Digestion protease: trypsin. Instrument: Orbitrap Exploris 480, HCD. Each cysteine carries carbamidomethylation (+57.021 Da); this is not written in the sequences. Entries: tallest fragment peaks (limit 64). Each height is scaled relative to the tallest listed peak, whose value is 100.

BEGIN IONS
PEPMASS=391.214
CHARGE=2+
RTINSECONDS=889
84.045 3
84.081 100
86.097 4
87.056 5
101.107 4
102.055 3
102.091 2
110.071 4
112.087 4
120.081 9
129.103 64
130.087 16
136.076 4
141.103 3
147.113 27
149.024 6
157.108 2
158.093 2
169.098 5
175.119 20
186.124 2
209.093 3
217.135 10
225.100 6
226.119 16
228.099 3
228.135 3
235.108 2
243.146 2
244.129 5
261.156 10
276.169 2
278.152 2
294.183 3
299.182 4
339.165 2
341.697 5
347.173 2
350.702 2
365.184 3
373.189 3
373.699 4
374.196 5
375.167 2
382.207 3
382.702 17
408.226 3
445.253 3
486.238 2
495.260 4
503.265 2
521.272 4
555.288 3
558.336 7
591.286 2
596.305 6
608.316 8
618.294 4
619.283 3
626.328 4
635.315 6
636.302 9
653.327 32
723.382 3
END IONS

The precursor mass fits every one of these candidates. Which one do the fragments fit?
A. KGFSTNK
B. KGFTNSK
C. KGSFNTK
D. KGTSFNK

It is D, KGTSFNK. Matched b and y ions by option: 7 for A, 5 for B, 5 for C and 9 for D.

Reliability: high
Peak identities: y1 +K at 147.11 | y2 +N at 261.16 | y3 +F at 408.23 | y4 +S at 495.26 | y5 +T at 596.31 | y6 +G at 653.33 | b2 +KG at 186.12 | b5 +TSF at 521.27 | b6 +N at 635.32 | y1-H2O at 129.10 | y1-NH3 at 130.09 | y2-H2O at 243.15 | y2-NH3 at 244.13 | y6-NH3 at 636.30 | b2-NH3 at 169.10 | b5-H2O at 503.27 | b6-NH3 at 618.29 | a1 at 101.11 | precursor-H2O²⁺ at 382.21 | precursor-NH3²⁺ at 382.70 | imm. K-NH3 at 84.08 | imm. N at 87.06 | imm. F at 120.08